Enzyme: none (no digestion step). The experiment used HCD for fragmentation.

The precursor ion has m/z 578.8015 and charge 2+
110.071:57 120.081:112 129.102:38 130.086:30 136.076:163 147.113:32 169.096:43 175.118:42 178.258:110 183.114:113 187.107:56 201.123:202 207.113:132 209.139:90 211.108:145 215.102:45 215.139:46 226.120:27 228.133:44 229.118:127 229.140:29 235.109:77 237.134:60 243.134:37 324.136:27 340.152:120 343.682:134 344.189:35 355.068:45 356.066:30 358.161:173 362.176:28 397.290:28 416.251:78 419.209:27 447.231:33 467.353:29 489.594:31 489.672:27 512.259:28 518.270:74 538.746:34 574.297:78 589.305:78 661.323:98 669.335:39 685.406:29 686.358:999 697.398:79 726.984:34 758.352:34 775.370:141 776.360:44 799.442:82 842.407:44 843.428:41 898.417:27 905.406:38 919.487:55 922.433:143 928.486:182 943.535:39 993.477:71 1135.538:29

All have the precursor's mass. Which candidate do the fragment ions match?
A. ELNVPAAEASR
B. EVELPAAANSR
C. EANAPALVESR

Final answer: B, EVELPAAANSR. The matched b and y ions number 2 for A, 10 for B and 1 for C.

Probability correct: 99%
Annotation: 175.12 is y1; 447.23 is y4; 518.27 is y5; 589.31 is y6; 686.36 is y7; 343.68 is y7 2+; 799.44 is y8; 928.49 is y9; 229.12 is b2; 358.16 is b3; 669.34 is y7-NH3; 211.11 is b2-H2O; 340.15 is b3-H2O; 201.12 is a2; 169.10 is PA internal; 215.14 is EL-CO internal; 243.13 is EL internal
Looks chimeric with: YAFNSGNVER, charge 2, m/z 578.77; its peaks: 235.11 is b2; 574.30 is y5; 661.32 is y6; 775.37 is y7; 922.43 is y8; 993.48 is y9